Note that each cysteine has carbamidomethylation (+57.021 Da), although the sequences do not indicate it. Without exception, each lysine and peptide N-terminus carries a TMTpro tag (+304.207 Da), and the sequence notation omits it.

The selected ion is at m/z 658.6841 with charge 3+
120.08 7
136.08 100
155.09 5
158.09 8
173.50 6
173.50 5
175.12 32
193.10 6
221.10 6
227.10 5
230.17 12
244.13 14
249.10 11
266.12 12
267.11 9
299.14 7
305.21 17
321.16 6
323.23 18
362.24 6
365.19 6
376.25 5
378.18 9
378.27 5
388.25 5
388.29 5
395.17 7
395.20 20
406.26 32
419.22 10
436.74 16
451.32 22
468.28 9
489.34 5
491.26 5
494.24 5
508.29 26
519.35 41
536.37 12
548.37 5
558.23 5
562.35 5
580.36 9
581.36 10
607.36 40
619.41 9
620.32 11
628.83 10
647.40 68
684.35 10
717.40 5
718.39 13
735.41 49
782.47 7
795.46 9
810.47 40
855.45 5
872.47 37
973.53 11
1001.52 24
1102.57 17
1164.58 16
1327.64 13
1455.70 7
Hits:
* TLQYYEHQVIGYR | very high
Molecular formula: C85[13C]7H137N21[15N]2O25
Calculated monoisotopic mass: 1973.0332 Da
Error: -1.4 ppm
Share of listed intensity explained: 77%
Bonds covered: 11 of 12
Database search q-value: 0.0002
Protein match: Guanylate cyclase soluble subunit alpha-2 (Gucy1a2, Q9WVI4)
Precursor neutral mass: 1973.030 Da
Order not shown by the fragments: G11-Y12
Assignments: 136.08 imm. Y; 158.09 y1-17; 175.12 y1; 249.10 internal EH-18; 266.12 internal HQ; 267.11 internal EH; 305.21 tag ion; 321.16 y2-17; 365.19 internal HQV; 378.18 y3-17; 378.27 a1; 395.17 internal EHQ; 395.20 y3; 406.26 b1; 436.74 y7^2; 491.26 y4-17; 494.24 internal EHQV; 508.29 y4; 519.35 b2; 558.23 internal YEHQ; 607.36 y5; 619.41 a3; 620.32 b7^2; 647.40 b3; 684.35 b8^2; 718.39 y6-17; 735.41 y6; 782.47 a4; 810.47 b4; 855.45 y7-17; 872.47 y7; 973.53 b5; 1001.52 y8; 1102.57 b6; 1164.58 y9; 1327.64 y10; 1455.70 y11

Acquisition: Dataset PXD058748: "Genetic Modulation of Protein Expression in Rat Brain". Origin (species): Rattus norvegicus. Protein cleavage by trypsin. Instrument: Orbitrap Fusion (fragmentation by HCD).